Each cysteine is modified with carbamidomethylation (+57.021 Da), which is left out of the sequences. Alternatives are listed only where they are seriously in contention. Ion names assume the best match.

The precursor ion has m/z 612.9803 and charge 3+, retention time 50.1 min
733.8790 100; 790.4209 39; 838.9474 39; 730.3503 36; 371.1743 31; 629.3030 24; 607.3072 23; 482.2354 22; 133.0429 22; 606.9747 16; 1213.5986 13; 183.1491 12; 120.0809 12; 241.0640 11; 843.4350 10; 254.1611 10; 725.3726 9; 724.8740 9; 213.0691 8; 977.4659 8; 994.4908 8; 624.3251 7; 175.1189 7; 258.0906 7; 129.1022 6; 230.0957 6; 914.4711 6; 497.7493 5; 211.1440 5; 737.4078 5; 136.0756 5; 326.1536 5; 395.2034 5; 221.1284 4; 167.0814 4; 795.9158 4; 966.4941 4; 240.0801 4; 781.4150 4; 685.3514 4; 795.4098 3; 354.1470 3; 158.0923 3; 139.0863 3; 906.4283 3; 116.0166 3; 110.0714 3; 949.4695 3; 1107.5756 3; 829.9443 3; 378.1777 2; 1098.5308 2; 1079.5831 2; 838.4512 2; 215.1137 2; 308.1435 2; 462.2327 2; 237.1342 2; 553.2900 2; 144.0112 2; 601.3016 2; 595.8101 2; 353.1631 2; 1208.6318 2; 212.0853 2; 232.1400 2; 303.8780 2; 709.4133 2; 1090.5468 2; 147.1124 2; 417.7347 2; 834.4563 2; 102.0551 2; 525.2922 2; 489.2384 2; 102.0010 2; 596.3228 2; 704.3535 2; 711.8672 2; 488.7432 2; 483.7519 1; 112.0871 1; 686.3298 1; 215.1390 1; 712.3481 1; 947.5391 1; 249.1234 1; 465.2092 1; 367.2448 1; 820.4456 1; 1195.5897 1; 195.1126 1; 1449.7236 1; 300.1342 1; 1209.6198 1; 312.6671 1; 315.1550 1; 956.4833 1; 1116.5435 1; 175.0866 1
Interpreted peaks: y1 = 175.1189; y2 = 232.1400; y3 = 395.2034; y4 = 482.2354; y5 = 629.3030; y5^2 = 315.1550; y6 = 730.3503; y7 = 843.4350; y8 = 914.4711; y9 = 1116.5435; y10 = 1213.5986; y10^2 = 607.3072; y11^2 = 685.3514; y12^2 = 733.8790; y13^2 = 790.4209; y14^2 = 838.9474; b2 = 258.0906; b3 = 371.1743; b5 = 624.3251; b5^2 = 312.6671; b7^2 = 462.2327; b8 = 994.4908; b8^2 = 497.7493; b9 = 1107.5756; b10 = 1208.6318; y1-NH3 = 158.0923; y2-NH3 = 215.1137; y3-NH3 = 378.1777; y4-NH3 = 465.2092; y9-H2O = 1098.5308; y10-H2O = 1195.5897; y12-NH3 = 1449.7236; y12-H2O^2 = 724.8740; y12-NH3^2 = 725.3726; y13-H2O^2 = 781.4150; y14-H2O^2 = 829.9443; b2-H2O = 240.0801; b3-H2O = 353.1631; b6-NH3 = 704.3535; b7-NH3 = 906.4283; b8-NH3 = 977.4659; b8-H2O^2 = 488.7432; b8-NH3^2 = 489.2384; b9-NH3 = 1090.5468; b10-H2O^2 = 595.8101; a1 = 133.0429; a2 = 230.0957; a8 = 966.4941; a9 = 1079.5831; prec-H2O^3 = 606.9747; int PL-CO = 183.1491; int PL = 211.1440; int LT = 215.1390; int TF-CO = 221.1284; int TF = 249.1234; int PR = 254.1611; int PW[Oxidation] = 300.1342; int LPR = 367.2448; int PRPW[Oxidation] = 553.2900; int PRPW[Oxidation]AL = 737.4078; immonium R-NH3 = 112.0871; immonium F = 120.0809; immonium Y = 136.0756
Possible peptides:
1. CPLPRPW[Oxidation]ALTFSYGR (90%)
Theoretical neutral mass: 1835.9141 Da; Intensity explained: 85%; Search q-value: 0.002; Protein: Fructose-bisphosphate aldolase C (ALDOC, P09972); Protein positions: 290-304; Organism: Homo sapiens; Precursor neutral mass: 1835.919 Da; Order not fixed by the main ion series: none

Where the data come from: The sample analysed here came from Homo sapiens. The sample: material: right atrium biopsy; clinical group: mitral valve regurgitation; fraction: 7. The peptides come from proteins digested with trypsin. Spectra were acquired by HCD fragmentation; the instrument was Q Exactive.